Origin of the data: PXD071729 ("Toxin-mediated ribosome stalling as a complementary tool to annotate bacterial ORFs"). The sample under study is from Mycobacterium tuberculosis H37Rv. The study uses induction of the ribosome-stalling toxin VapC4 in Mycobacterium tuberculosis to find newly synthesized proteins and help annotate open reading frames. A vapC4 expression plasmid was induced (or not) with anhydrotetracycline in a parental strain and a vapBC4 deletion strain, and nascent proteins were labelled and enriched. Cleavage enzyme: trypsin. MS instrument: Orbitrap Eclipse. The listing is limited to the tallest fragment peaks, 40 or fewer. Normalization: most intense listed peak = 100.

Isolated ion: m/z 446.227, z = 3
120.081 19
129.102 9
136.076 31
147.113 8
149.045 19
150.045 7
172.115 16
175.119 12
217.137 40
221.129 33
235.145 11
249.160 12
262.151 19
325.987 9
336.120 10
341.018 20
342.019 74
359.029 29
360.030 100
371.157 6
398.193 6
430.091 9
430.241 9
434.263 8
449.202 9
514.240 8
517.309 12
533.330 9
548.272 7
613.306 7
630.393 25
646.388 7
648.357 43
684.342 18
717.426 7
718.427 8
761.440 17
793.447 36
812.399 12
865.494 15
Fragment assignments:
| m/z | ion |
|---|---|
| 175.119 | y1 +R |
| 262.151 | y2 +S |
| 514.240 | y4 +HD |
| 613.306 | y5 +V |
| 684.342 | y6 +A |
| 812.399 | y7 +Q |
| 398.193 | y7-NH3^2 |
| 221.129 | a2 |
| 120.081 | Imm-F |
| 136.076 | Imm-Y |
Peptide call: TFYLQAVHDSR
Confidence in the match: very strong
Alternatives: none found
Theoretical neutral mass: 1335.6571 Da
Matched intensity: 22%
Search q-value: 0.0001
Species: Mycobacterium tuberculosis
Neutral mass: 1335.659 Da
Looks chimeric with: MIDVSSIK (2+), giving y1 147.113, y4 434.263, y5 533.330, y6 648.357, y7 761.440